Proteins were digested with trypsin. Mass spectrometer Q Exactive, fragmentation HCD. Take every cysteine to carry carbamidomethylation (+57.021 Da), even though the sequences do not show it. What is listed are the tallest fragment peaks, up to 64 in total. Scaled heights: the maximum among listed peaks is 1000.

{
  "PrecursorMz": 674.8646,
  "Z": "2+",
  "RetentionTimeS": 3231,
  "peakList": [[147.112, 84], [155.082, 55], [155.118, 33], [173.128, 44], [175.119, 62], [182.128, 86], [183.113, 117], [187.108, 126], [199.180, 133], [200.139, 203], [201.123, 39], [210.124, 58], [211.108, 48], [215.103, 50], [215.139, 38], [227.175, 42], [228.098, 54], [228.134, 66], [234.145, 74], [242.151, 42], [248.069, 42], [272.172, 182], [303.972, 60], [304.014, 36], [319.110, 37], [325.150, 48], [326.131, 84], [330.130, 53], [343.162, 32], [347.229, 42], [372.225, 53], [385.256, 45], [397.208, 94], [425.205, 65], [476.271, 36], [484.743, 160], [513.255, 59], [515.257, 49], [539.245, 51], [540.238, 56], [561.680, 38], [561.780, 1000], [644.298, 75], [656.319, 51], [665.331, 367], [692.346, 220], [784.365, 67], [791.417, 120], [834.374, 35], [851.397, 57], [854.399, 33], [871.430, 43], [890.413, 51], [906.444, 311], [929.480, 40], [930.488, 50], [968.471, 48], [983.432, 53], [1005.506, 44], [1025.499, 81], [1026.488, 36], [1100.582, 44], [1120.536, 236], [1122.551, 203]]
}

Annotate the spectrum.
561.780,y10++
1122.551,y10
272.172,y2
484.743,y8++
199.180,a2
1025.499,y9
644.298,y5
175.119,y1
513.255,y9++
515.257,y4
968.471,y8
871.430,y7
227.175,b2
854.399,y7-NH3

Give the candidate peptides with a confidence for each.
- LIPGPNLENEPR, probability 99%
Probably co-isolated: QVDVDVSEELSK, charge 2, m/z 674.34; its peaks: y1 147.112, b2 228.134, y2 234.145, b3 343.162, y3 347.229, y4 476.271, y6 692.346, y7 791.417, y8 906.444, y9 1005.506, y10 1120.536